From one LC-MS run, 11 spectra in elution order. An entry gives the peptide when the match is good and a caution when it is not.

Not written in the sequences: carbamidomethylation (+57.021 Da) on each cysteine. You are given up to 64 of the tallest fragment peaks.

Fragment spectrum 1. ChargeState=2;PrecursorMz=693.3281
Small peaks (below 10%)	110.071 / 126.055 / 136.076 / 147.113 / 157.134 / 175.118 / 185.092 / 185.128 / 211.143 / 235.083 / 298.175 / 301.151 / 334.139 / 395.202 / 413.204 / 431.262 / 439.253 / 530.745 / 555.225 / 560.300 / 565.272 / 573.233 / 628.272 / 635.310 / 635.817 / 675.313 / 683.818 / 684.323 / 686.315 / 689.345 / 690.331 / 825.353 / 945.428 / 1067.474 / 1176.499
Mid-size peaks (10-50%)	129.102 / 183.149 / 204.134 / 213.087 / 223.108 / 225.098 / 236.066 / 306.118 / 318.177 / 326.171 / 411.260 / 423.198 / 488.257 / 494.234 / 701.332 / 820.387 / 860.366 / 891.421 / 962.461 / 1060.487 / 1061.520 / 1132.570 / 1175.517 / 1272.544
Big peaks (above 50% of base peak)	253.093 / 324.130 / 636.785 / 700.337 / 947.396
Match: DHAVAAMEELNGK as its M+1 isotope
Probability correct: 0.90
Alternatives: none
Protein match: RRM domain-containing protein (NEZAVI_LOCUS9636, A0A9P0HDL2)
Explained peaks: 147.11 is y1, 204.13 is y2, 318.18 is y3, 431.26 is y4, 560.30 is y5, 689.35 is y6, 820.39 is y7, 891.42 is y8, 962.46 is y9, 1061.52 is y10, 1132.57 is y11, 635.31 is y12^2+, 253.09 is b2, 324.13 is b3, 423.20 is b4, 494.23 is b5, 565.27 is b6, 825.35 is b8, 1067.47 is b10, 129.10 is y1-18, 301.15 is y3-17, 945.43 is y9-17, 235.08 is b2-18, 306.12 is b3-18, 225.10 is a2, 395.20 is a4, 683.82 is p-18^2+, 684.32 is p-17^2+, 110.07 is imm(H), 635.82 is y12^2+ isotope

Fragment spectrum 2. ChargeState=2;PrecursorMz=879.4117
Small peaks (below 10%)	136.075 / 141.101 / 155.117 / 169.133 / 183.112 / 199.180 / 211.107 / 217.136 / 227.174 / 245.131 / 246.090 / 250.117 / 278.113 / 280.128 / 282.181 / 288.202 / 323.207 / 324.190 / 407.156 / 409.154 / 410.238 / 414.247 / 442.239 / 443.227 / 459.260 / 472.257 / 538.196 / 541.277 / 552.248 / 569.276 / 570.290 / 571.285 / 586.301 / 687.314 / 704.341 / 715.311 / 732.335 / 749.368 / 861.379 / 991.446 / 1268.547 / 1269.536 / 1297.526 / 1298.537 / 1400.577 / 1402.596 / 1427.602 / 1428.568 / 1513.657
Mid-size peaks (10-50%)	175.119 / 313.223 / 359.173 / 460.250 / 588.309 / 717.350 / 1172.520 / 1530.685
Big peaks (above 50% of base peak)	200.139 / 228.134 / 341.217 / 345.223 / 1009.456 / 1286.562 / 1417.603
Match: NLLMNYEYEQN(deam)GIR
Probability correct: 0.99
Alternatives: none
Protein match: Staphylococcal nuclease domain-containing protein 1 (NEZAVI_LOCUS5186, A0A9P0EE14)
Explained peaks: 175.12 is y1, 288.20 is y2, 345.22 is y3, 460.25 is y4, 588.31 is y5, 717.35 is y6, 1009.46 is y8, 1172.52 is y9, 1286.56 is y10, 1417.60 is y11, 1530.69 is y12, 228.13 is b2, 341.22 is b3, 472.26 is b4, 586.30 is b5, 749.37 is b6, 442.24 is y4-18, 443.23 is y4-17, 571.29 is y5-17, 991.45 is y8-18, 1268.55 is y10-18, 1269.54 is y10-17, 1400.58 is y11-17, 1513.66 is y12-17, 211.11 is b2-17, 323.21 is b3-18, 324.19 is b3-17, 569.28 is b5-17, 732.34 is b6-17, 861.38 is b7-17, 200.14 is a2, 313.22 is a3, 199.18 is int. LL-28, 217.14 is int. LM-28, 227.17 is int. LL, 245.13 is int. LM, 246.09 is int. MN, 250.12 is int. NY-28, 278.11 is int. NY, 359.17 is int. LMN, 407.16 is int. NYE, 409.15 is int. MNY, 538.20 is int. MNYE, 136.08 is imm(Y)

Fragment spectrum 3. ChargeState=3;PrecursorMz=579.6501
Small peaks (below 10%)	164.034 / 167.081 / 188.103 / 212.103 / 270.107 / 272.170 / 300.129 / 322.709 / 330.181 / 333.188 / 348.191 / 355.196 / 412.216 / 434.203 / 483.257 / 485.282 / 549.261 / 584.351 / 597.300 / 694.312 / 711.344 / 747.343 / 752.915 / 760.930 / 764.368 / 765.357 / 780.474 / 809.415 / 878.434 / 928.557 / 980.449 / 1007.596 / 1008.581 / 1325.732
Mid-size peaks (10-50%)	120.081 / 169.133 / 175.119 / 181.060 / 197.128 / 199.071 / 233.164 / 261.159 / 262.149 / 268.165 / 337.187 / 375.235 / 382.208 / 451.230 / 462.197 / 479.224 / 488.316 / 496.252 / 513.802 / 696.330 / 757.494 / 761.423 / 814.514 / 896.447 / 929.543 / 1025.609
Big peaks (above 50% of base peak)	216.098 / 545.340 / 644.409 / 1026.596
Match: SQPVANNPN(deam)GIVGLLSR
Probability correct: 0.98
Alternatives: none
Protein match: SUEL-type lectin domain-containing protein (NEZAVI_LOCUS14679, A0A9P0HSF6)
Explained peaks: 175.12 is y1, 262.15 is y2, 375.24 is y3, 488.32 is y4, 545.34 is y5, 644.41 is y6, 322.71 is y6^2+, 757.49 is y7, 814.51 is y8, 929.54 is y9, 1026.60 is y10, 513.80 is y10^2+, 1325.73 is y13, 761.42 is y15^2+, 216.10 is b2, 412.22 is b4, 483.26 is b5, 597.30 is b6, 711.34 is b7, 980.45 is b10, 1008.58 is y10-18, 752.92 is y15-17^2+, 199.07 is b2-17, 694.31 is b7-17, 188.10 is a2, 169.13 is int. PV-28, 197.13 is int. PV, 212.10 is int. NP, 268.17 is int. PVA, 270.11 is int. PN(deam)G, 300.13 is int. ANN, 382.21 is int. PVAN, 496.25 is int. PVANN

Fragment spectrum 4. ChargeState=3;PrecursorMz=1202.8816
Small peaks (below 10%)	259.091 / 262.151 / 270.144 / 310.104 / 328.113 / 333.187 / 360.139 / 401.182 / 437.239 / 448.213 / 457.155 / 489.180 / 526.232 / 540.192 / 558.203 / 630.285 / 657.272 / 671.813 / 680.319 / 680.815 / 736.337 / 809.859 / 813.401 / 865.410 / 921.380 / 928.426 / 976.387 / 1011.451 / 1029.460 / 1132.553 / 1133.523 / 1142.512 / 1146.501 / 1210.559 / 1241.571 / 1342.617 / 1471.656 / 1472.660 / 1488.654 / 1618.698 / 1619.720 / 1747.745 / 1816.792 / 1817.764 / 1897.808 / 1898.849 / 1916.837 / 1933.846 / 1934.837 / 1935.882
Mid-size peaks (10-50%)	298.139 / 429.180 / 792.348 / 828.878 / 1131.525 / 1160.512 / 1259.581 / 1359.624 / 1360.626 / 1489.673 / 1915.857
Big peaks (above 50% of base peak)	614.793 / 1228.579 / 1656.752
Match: LGLGIDEDDTMVTEEESVP(ox)AEMPPLEGSAEDASR as its M+1 isotope
Probability correct: 0.85
Alternatives: LGLGIDEDDTMVTEEESVPAEM(ox)PPLEGSAEDASR as its M+1 isotope (prob. 0.05)
Protein match: Heat shock protein 83 (NEZAVI_LOCUS10328, A0A9P0HG98)
Explained peaks (first sequence): 262.15 is y2, 333.19 is y3, 448.21 is y4, 792.35 is y8, 921.38 is y9, 1131.53 is y11, 1228.58 is y12, 614.79 is y12^2+, 1359.62 is y13, 680.32 is y13^2+, 1488.65 is y14, 813.40 is b8, 928.43 is b9, 1029.46 is b10, 1160.51 is b11, 1259.58 is b12, 1360.63 is b13, 1489.67 is b14, 1618.70 is b15, 1747.75 is b16, 1933.85 is b18, 630.29 is y6-18, 1210.56 is y12-18, 1011.45 is b10-18, 1142.51 is b11-18, 1241.57 is b12-18, 1342.62 is b13-18, 1471.66 is b14-18, 1816.79 is b17-18, 1915.86 is b18-18, 259.09 is int. EE, 360.14 is int. TEE, 429.18 is int. AEMP, 437.24 is int. PPLE, 489.18 is int. TEEE, 680.82 is y13^2+ isotope, 1472.66 is b14-18 isotope, 1934.84 is b18 isotope

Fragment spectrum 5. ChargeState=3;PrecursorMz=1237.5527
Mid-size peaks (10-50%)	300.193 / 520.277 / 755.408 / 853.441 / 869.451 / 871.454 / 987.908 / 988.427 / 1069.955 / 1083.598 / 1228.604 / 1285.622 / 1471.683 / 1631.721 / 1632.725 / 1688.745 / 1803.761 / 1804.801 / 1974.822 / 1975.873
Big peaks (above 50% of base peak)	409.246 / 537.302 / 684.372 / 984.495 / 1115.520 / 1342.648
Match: LVSLSEQNLVDCSGAYGNN(deam)GCEGGLMDNAFQYVK
Probability correct: 0.80
Alternatives: LVSLSEQNLVDCSGAYGN(deam)NGCEGGLMDNAFQYVK (prob. 0.10)
Protein match: Cathepsin L (NEZAVI_LOCUS3115, A0A9P0E5W9)
Explained peaks (first sequence): 409.25 is y3, 537.30 is y4, 684.37 is y5, 755.41 is y6, 869.45 is y7, 1115.52 is y9, 1228.60 is y10, 1285.62 is y11, 1342.65 is y12, 1471.68 is y13, 1631.72 is y14, 1688.75 is y15, 1803.76 is y16, 1974.82 is y18, 987.91 is y18^2+, 300.19 is b3, 871.45 is b8, 1083.60 is b10, 520.28 is y4-17, 853.44 is b8-18, 1632.73 is y14 isotope

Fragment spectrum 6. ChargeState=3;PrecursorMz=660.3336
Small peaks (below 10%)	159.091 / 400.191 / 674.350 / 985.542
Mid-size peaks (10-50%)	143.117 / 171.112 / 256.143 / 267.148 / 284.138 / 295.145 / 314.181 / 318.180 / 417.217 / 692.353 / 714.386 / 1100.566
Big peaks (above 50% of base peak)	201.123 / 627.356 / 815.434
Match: AVFFMPWN(deam)GITSPIQNR
Probability correct: 0.90
Alternatives: none
Explained peaks: 417.22 is y3, 627.36 is y5, 314.18 is y5^2+, 714.39 is y6, 815.43 is y7, 985.54 is y9, 1100.57 is y10, 692.35 is y12^2+, 171.11 is b2, 318.18 is b3, 400.19 is y3-17, 143.12 is a2, 256.14 is int. PW-28, 267.15 is int. FF-28, 284.14 is int. PW, 295.15 is int. FF, 159.09 is imm(W)

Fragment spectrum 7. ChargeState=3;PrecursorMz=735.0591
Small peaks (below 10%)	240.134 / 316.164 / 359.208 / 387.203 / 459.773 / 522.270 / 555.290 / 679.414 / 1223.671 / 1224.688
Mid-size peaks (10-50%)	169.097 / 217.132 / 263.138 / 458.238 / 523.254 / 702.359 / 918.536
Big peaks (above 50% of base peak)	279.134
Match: LVGPAVAAPAAYAAPAFAAPFPY
Probability correct: 0.60
Alternatives: none
Explained peaks: 279.13 is y2, 523.25 is y4, 679.41 is b8, 918.54 is b11, 1223.67 is b14, 169.10 is int. PA, 240.13 is int. AAP, 316.16 is int. PAF, 387.20 is int. APAF, 458.24 is int. PAFAA, 555.29 is int. PAFAAP

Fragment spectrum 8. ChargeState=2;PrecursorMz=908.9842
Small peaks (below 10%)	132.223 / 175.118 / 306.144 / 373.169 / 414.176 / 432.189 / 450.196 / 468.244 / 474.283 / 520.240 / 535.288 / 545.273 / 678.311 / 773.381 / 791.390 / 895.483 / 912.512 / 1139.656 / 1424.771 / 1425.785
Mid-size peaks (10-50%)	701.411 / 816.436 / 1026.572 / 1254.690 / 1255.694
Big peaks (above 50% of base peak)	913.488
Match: SAFSGIDLLPN(deam)NILWR
Probability correct: 0.95
Alternatives: none
Protein match: Asparagine synthetase [glutamine-hydrolyzing] (NEZAVI_LOCUS5602, A0A9P0EAP7)
Explained peaks: 175.12 is y1, 474.28 is y3, 701.41 is y5, 816.44 is y6, 913.49 is y7, 1026.57 is y8, 1139.66 is y9, 1254.69 is y10, 1424.77 is y12, 306.14 is b3, 450.20 is b5, 678.31 is b7, 791.39 is b8, 432.19 is b5-18, 545.27 is b6-18, 773.38 is b8-18, 373.17 is int. SGID, 1255.69 is y10 isotope, 1425.79 is y12 isotope

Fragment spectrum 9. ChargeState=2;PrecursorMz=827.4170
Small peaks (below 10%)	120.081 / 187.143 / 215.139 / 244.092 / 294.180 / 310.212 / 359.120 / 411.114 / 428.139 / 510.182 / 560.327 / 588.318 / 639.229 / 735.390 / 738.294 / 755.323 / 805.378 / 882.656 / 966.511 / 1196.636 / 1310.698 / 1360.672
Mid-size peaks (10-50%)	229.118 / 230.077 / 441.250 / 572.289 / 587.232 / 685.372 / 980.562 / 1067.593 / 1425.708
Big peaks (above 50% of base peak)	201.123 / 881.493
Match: DIN(deam)NESVPVLMFFK
Probability correct: 0.85
Alternatives: DINN(deam)ESVPVLMFFK (prob. 0.15)
Protein match: Translationally-controlled tumor protein homolog (NEZAVI_LOCUS6380, A0A9P0ME22)
Explained peaks (first sequence): 294.18 is y2, 441.25 is y3, 572.29 is y4, 685.37 is y5, 881.49 is y7, 980.56 is y8, 1067.59 is y9, 1196.64 is y10, 1425.71 is y12, 229.12 is b2, 587.23 is b5, 755.32 is b7-18, 201.12 is a2, 230.08 is int. N(deam)N, 244.09 is int. NE, 310.21 is int. PVL, 359.12 is int. N(deam)NE, 588.32 is int. PVLMF, 735.39 is int. PVLMFF, 120.08 is imm(F)

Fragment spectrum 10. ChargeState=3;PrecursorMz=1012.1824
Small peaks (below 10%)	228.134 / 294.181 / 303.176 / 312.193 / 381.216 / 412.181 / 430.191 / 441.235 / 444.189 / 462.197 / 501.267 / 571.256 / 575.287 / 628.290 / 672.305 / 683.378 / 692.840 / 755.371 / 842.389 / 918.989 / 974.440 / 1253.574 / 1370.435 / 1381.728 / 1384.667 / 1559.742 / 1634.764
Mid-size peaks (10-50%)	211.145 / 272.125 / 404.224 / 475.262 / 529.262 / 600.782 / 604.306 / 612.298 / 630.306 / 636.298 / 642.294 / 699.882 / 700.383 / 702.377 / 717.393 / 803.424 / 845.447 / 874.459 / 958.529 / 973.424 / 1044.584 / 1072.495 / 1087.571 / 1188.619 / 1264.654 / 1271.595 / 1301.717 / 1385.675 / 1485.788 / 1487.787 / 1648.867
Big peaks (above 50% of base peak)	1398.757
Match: VSN(deam)GGITPDMVQAIYSPLTELQLEATQR as its M+2 isotope
Probability correct: 0.90
Alternatives: none
Protein match: Importin subunit alpha (NEZAVI_LOCUS15471, A0A9P0HTE8)
Explained peaks: 303.18 is y2, 404.22 is y3, 475.26 is y4, 604.31 is y5, 717.39 is y6, 845.45 is y7, 958.53 is y8, 1087.57 is y9, 1188.62 is y10, 1301.72 is y11, 1398.76 is y12, 699.88 is y12^2+, 1485.79 is y13, 1648.87 is y14, 529.26 is b6, 630.31 is b7, 842.39 is b9, 973.42 is b10, 1072.50 is b11, 1271.60 is b13, 1384.67 is b14, 1634.76 is b16, 1381.73 is y12-17, 612.30 is b7-18, 1253.57 is b13-18, 501.27 is a6, 211.15 is int. PL, 228.13 is int. VQ, 294.18 is int. ITP-18, 312.19 is int. ITP, 430.19 is int. EATQ, 441.24 is int. PLTE, 571.26 is int. PDMVQ, 642.29 is int. PDMVQA, 700.38 is y12^2+ isotope, 1385.68 is b14 isotope

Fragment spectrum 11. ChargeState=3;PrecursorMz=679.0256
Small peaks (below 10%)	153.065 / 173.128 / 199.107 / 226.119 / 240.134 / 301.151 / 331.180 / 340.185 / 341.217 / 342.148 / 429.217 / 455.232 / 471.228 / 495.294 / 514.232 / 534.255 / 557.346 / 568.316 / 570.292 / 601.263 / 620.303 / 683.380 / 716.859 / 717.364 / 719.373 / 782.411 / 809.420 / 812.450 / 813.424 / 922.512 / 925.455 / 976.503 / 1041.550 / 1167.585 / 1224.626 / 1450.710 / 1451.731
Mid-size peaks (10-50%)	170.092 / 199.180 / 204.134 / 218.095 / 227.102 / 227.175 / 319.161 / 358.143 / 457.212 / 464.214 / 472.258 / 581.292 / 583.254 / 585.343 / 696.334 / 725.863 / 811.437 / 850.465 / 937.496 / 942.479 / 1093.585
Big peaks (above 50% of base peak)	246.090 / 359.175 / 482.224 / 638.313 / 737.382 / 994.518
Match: NMIILPEMVGSIVGVYN(deam)GK
Probability correct: 0.99
Alternatives: none
Protein match: 40S ribosomal protein S15 (NEZAVI_LOCUS9465, A0A9P0MPN6)
Explained peaks: 204.13 is y2, 319.16 is y3, 482.22 is y4, 581.29 is y5, 638.31 is y6, 737.38 is y7, 850.47 is y8, 937.50 is y9, 994.52 is y10, 1093.59 is y11, 1224.63 is y12, 1450.71 is y14, 725.86 is y14^2+, 782.41 is y15^2+, 246.09 is b2, 359.18 is b3, 472.26 is b4, 585.34 is b5, 811.44 is b7, 942.48 is b8, 1041.55 is b9, 301.15 is y3-18, 464.21 is y4-18, 976.50 is y10-18, 716.86 is y14-18^2+, 342.15 is b3-17, 455.23 is b4-17, 568.32 is b5-17, 925.46 is b8-17, 1167.59 is b11-18, 218.10 is a2, 331.18 is a3, 557.35 is a5, 199.11 is int. PE-28, 199.18 is int. II-28, 227.10 is int. PE, 227.18 is int. II, 340.19 is int. LPE, 358.14 is int. PEM, 457.21 is int. PEMV, 471.23 is int. LPEM, 514.23 is int. PEMVG, 601.26 is int. PEMVGS, 717.36 is y14-18^2+ isotope

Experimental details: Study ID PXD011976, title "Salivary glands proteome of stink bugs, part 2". Sample source (organism): Nezara viridula. Salivary gland proteomes of two phytophagous stink bugs, the invasive brown marmorated stink bug and the native southern green stink bug, were characterised by LC-MS/MS to compare salivary protein functions relevant to plant-insect interactions. This part of the dataset holds the southern green stink bug sample. Sample conditions: material: salivary glands; sex and stage: mature female; extract: soluble protein extract, trypsin digest. The protein sample was treated with trypsin for digestion. These spectra were measured on Q Exactive Plus.